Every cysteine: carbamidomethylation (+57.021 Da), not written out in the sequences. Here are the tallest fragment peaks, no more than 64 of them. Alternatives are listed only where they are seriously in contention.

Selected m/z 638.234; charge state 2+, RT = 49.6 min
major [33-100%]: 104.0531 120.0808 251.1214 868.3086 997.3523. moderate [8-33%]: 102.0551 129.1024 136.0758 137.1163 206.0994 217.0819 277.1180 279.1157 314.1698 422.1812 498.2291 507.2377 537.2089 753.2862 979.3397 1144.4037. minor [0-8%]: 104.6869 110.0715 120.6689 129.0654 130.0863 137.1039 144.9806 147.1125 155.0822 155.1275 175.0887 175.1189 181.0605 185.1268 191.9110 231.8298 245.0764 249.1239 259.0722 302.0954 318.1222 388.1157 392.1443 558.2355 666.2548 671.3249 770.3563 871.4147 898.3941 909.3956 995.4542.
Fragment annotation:
175.1189,y1
422.1812,y3
537.2089,y4
666.2548,y5
753.2862,y6
868.3086,y7
997.3523,y8
279.1157,b2
318.1222,y2-NH3
979.3397,y8-H2O
251.1214,a2
217.0819,int SQ(+0.98)
245.0764,int ED
249.1239,int FE-CO
277.1180,int FE
392.1443,int FED
102.0551,immonium E
104.0531,immonium M
120.0808,immonium F
Candidates, best first:
  MFEDSQ(+0.98)DSCR	probable, 95%
  MFEDSEDSCR	outside chance, 5%
Bonds covered: 7 of 9; Protein's organism: Homo sapiens; Precursor neutral mass: 1274.453 Da; Order taken from the database: M1-F2, S8-C9

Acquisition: Organism(s): Homo sapiens. Sample conditions: material: formalin-fixed paraffin-embedded tumor tissue; clinical group: diffuse large B-cell lymphoma; mixed: patient tumor and super-SILAC cell line standard; extract: tryptic peptides, strong anion exchange fractionation. Proteolysis: trypsin. Fragmentation was done with HCD.